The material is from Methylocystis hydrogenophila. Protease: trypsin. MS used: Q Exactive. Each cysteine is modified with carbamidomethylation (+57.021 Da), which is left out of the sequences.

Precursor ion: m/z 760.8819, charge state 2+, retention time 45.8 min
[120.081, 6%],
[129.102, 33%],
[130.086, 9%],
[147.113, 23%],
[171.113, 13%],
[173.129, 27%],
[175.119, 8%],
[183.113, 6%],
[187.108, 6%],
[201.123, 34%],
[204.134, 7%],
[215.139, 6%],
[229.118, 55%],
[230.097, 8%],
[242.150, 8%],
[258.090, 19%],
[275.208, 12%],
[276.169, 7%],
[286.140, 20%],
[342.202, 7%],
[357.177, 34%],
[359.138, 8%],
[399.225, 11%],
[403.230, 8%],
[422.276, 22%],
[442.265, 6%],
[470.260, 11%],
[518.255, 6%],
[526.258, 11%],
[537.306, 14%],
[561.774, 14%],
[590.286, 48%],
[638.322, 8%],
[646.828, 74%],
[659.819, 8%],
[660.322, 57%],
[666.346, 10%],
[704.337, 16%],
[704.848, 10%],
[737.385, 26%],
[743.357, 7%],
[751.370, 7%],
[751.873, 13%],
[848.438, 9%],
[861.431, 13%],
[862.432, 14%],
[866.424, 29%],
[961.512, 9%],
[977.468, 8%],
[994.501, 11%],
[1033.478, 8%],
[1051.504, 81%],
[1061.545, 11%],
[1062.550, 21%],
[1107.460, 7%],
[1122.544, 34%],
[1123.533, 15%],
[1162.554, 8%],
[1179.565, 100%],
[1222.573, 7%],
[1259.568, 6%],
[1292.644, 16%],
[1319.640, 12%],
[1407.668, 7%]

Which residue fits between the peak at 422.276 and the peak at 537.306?
Gap 115.030: aspartate (D), residue mass 115.027.

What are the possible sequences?
LDIGAGQEAEDFKK
Probability correct: 0.99

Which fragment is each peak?
120.08,imm(F)
129.10,y1-H2O
130.09,y1-NH3
147.11,y1
171.11,internal-IG
201.12,a2
229.12,b2
242.15,internal-IGA
275.21,y2
276.17,internal-FK
286.14,internal-DIG
342.20,b3
357.18,internal-DIGA
399.23,b4
422.28,y3
442.27,a5
470.26,b5
526.26,y9++
537.31,y4
561.77,y10++
590.29,y11++
638.32,b7-NH3
646.83,y12++
666.35,y5
704.34,y13++
737.39,y6
751.87,prec-H2O++
866.42,y7
977.47,y8-NH3
1051.50,y9
1122.54,y10
1179.57,y11
1292.64,y12
1407.67,y13

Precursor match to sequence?
The m/z should be 760.8832 in theory, so the error is -1.7 ppm.

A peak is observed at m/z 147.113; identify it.
What appears at m/z 147.113 is y1, namely the last residue (K), charge 1+.

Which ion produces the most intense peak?
m/z 1179.565 is identified as y11, representing the last 11 residues (GAGQEAEDFKK), charge 1+.